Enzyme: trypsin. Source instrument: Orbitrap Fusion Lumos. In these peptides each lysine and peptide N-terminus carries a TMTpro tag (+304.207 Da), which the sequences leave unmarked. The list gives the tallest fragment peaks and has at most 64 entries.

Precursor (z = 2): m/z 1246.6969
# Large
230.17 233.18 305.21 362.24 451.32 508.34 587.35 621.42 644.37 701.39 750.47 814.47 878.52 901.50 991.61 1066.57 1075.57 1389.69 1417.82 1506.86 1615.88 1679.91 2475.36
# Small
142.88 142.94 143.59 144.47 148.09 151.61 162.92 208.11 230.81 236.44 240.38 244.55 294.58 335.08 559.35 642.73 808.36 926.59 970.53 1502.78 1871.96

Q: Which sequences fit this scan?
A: GPGAGGLSSSPSEILQELGK
Confidence: near certain

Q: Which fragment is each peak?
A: 305.21 whole tag | 362.24 b1 | 451.32 y1 | 508.34 y2 | 559.35 a4 | 587.35 b4 | 621.42 y3 | 644.37 b5 | 701.39 b6 | 750.47 y4 | 814.47 b7 | 878.52 y5 | 901.50 b8 | 970.53 b9-18 | 991.61 y6 | 1075.57 b10 | 1417.82 y10 | 1871.96 b17

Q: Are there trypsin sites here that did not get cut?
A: The peptide contains none.

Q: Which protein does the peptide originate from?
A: Glutaminase kidney isoform, mitochondrial (Gls, D3Z7P3), residues 66 to 85.

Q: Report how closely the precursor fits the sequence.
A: Calc. m/z 1246.6962, error +0.5 ppm.

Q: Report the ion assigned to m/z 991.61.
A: The peak at m/z 991.61 is the ion y6, which here means the last 6 residues (LQELGK), charge 1+.